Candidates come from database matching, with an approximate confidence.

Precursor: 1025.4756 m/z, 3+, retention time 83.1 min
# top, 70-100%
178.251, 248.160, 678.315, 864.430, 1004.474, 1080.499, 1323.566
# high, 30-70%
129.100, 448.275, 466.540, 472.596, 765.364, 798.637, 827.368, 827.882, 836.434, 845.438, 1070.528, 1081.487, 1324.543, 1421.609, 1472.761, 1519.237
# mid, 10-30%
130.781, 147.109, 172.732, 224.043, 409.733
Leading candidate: RDGVLDSVTDQDSKDSTYSM(ox)SSTLSLTK with a sodium ion in place of a proton (+21.982 Da); the site is not settled (uncertain)
Ion assignments: 129.100 -> y1-H2O+; 248.160 -> y2+; 409.733 -> y8-H2O++; 448.275 -> y4+; 678.315 -> b6+; 765.364 -> b7+; 827.368 -> b15++; 864.430 -> b8+; 1070.528 -> y10+; 1080.499 -> b10+; 1323.566 -> b12+

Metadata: Sample conditions: organism: Saccharomyces cerevisiae. The peptides result from digestion with trypsin. Precursors were fragmented using HCD.